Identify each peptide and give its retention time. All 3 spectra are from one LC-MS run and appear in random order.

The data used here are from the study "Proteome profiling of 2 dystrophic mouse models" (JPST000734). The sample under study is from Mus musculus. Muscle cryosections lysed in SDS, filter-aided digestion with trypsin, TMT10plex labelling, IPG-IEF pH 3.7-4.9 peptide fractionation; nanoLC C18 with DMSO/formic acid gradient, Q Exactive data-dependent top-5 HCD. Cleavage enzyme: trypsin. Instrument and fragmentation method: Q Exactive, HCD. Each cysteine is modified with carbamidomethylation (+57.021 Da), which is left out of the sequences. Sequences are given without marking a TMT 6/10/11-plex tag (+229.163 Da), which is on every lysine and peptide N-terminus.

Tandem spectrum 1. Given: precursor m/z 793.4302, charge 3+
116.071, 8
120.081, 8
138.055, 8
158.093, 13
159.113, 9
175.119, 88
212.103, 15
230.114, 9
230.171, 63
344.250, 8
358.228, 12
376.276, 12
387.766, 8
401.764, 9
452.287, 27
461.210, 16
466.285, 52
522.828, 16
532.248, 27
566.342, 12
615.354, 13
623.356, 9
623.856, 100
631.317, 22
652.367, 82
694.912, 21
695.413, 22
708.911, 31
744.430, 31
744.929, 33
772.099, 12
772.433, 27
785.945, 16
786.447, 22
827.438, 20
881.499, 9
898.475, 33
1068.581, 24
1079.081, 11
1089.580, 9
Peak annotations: 175.119 [y1], 461.210 [y4], 532.248 [y5], 631.317 [y6], 358.228 [b1], 401.764 [b3^2], 466.285 [b4^2], 522.828 [b5^2], 566.342 [b6^2], 623.856 [b7^2], 652.367 [b8^2], 708.911 [b9^2], 744.430 [b10^2], 158.093 [y1-NH3], 827.438 [y8-CH4SO], 898.475 [y9-CH4SO], 1068.581 [y11-CH4SO], 772.099 [parent-CH4SO^3], 230.171 [whole tag], 744.929 [b10^2 13C], 772.433 [parent-CH4SO^3 13C]
Peptide: QKSELSDGIAM(ox)LVAGNDR
Match confidence: 0.99
Lower-ranked matches: none
Retention time: 46.9 min

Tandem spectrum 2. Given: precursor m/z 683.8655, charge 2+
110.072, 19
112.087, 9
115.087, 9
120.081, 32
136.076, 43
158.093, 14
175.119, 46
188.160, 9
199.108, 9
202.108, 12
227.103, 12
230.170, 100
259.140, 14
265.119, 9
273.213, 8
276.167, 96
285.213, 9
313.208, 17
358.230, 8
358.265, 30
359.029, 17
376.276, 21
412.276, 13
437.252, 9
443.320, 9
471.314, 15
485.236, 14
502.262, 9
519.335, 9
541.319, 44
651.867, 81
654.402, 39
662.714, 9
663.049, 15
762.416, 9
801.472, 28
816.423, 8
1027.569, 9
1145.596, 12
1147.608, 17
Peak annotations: 175.119 [y1], 276.167 [y2], 502.262 [y4], 762.416 [y6], 158.093 [y1-NH3], 259.140 [y2-NH3], 485.236 [y4-NH3], 412.276 [b2-CH4SO], 541.319 [b3-CH4SO], 654.402 [b4-CH4SO], 801.472 [b5-CH4SO], 1027.569 [b7-CH4SO], 651.867 [parent-CH4SO^2], 112.087 [imm R-NH3], 120.081 [imm F], 230.170 [whole tag]
Peptide: M(ox)VELFPETR
Match confidence: 0.99
Lower-ranked matches: none
Retention time: 44.3 min

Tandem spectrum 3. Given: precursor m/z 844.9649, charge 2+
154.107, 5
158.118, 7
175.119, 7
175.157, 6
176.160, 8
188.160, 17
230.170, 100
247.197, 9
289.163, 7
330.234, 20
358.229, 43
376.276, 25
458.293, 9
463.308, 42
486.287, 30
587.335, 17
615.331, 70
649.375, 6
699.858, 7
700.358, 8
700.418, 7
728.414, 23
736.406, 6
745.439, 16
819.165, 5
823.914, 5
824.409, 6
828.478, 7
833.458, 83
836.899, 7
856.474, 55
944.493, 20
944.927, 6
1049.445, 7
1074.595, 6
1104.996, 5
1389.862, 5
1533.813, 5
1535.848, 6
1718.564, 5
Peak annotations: 376.276 [y1], 463.308 [y2], 649.375 [y4], 736.406 [y5], 833.458 [y6], 1074.595 [y8], 358.229 [b1], 486.287 [b2], 615.331 [b3], 728.414 [b4], 856.474 [b5], 944.493 [y7-NH3], 330.234 [a1], 458.293 [a2], 587.335 [a3], 700.418 [a4], 828.478 [a5], 230.170 [whole tag]
Peptide: QQELQPSGESK
Match confidence: 0.99
Lower-ranked matches: none
Retention time: 23.5 min